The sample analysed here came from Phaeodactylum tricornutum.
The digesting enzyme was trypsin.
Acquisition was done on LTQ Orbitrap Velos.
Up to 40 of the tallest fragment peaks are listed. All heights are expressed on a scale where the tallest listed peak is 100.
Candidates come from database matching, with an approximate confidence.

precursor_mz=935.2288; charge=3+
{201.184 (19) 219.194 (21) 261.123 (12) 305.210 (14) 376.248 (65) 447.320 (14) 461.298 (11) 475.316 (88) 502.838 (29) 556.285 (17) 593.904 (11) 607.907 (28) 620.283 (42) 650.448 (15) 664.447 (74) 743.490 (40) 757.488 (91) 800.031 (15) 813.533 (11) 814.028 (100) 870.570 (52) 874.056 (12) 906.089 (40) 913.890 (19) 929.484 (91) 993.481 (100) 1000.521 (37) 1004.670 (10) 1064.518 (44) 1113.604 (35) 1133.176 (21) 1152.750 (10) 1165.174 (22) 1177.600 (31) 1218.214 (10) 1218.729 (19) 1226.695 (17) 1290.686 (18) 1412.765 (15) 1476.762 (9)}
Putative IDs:
1. [+304.2054]-AVPK[+304.2054]PLLWLLAPYLPGGM[+15.9949]SR [90%]
Chemical formula: C119[13C]14H215N31[15N]2O30S
Mass error: +7.2 ppm
Matched intensity: 84%
Backbone bonds with an ion: 10 of 19
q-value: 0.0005
Organism: Phaeodactylum tricornutum
Precursor neutral mass: 2802.665 Da
Peak identities: [(261.123, "int PY"), (305.210, "whole tag"), (376.248, "b1"), (447.320, "a2"), (475.316, "b2"), (502.838, "b4++"), (556.285, "y6-CH4SO"), (607.907, "b6++"), (620.283, "y6"), (664.447, "b7++"), (757.488, "b8++"), (814.028, "b9++"), (870.570, "b10++"), (906.089, "b11++"), (913.890, "precursor-CH4SO+++"), (929.484, "y9-CH4SO"), (993.481, "y9"), (1000.521, "y10-CH4SO"), (1004.670, "b4"), (1064.518, "y10"), (1113.604, "y11-CH4SO"), (1133.176, "y18-CH4SO++"), (1165.174, "y18++"), (1177.600, "y11"), (1290.686, "y12"), (1412.765, "y13-CH4SO"), (1476.762, "y13")]